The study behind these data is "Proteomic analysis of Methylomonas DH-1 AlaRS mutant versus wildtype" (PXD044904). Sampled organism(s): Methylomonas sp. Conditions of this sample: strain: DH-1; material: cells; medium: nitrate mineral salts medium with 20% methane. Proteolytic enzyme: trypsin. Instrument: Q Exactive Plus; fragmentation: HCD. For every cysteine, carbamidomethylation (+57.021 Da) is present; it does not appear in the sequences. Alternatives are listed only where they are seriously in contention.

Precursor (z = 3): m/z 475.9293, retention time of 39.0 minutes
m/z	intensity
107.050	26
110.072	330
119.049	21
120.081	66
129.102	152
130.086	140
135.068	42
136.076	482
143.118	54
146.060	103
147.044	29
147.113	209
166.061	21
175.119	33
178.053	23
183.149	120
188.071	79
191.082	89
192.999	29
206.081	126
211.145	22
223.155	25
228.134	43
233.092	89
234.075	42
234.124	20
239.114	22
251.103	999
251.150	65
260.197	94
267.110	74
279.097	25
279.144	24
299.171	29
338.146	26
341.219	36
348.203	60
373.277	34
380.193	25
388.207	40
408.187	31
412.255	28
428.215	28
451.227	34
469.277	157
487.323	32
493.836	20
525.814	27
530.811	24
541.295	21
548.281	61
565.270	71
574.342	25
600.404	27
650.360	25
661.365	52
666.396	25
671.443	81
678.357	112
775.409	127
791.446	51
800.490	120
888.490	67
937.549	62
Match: DYPLHEALNLLK
ID confidence: firm, 99%
Theoretical neutral mass: 1424.7664 Da
Mass error: -0.2 ppm
Explained intensity: 71%
Bonds covered: 10 of 11
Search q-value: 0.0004
Neutral mass: 1424.766 Da
Residues the ladder does not order: D1-Y2
Identified fragments: 110.072 is imm. H, 129.102 is y1-H2O, 130.086 is y1-NH3, 136.076 is imm. Y, 147.113 is y1, 183.149 is int PL-CO, 211.145 is int PL, 223.155 is int LH-CO, 228.134 is int LN, 239.114 is int HE-CO, 251.103 is a2, 251.150 is int LH, 260.197 is y2, 267.110 is int HE, 279.097 is b2, 299.171 is int ALN, 338.146 is int HEA, 341.219 is int LNL, 348.203 is int PLH, 373.277 is y3, 380.193 is int LHE, 412.255 is int ALNL, 428.215 is int EALN, 451.227 is int LHEA, 469.277 is y8++, 487.323 is y4, 525.814 is y9++, 548.281 is int PLHEA, 574.342 is y10++, 600.404 is y5, 661.365 is int PLHEAL, 671.443 is y6, 800.490 is y7, 937.549 is y8